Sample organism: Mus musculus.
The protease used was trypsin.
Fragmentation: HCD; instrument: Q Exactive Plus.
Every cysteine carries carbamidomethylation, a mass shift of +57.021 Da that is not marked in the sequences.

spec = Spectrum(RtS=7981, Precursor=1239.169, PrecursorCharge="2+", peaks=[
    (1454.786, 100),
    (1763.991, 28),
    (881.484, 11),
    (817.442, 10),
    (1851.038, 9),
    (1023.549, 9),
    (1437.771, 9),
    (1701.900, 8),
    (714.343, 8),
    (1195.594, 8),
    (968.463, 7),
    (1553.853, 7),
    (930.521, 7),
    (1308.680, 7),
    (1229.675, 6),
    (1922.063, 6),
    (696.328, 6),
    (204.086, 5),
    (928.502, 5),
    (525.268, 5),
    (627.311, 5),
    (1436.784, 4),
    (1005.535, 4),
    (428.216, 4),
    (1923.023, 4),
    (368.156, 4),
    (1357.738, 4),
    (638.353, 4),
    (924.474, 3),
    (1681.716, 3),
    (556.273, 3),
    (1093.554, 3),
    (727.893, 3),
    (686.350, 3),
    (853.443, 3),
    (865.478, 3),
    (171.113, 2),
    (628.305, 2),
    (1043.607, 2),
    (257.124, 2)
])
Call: GIEGAQASPLVPGAGEIINTDNIIK (confidence 99%)
Elemental formula: C108H181N29O37 | Intensity explained: 76% | Backbone bonds with an ion: 12 of 24 | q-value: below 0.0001 | Species: Mus musculus | Neutral mass: 2476.323 Da
Peak identities:
171.113,b(2)
257.124,internal GAQ
428.216,b(5)
525.268,internal PGAGEI
556.273,b(6)
627.311,b(7)
686.350,a(8)
696.328,b(8)-H2O
714.343,b(8)
727.893,y(14)++
817.442,y(7)
924.474,b(10)
930.521,y(8)
1005.535,b(11)-H2O
1023.549,b(11)
1043.607,y(9)
1229.675,y(11)
1357.738,y(13)
1436.784,y(14)-H2O
1437.771,y(14)-NH3
1454.786,y(14)
1553.853,y(15)
1763.991,y(17)
1851.038,y(18)
1922.063,y(19)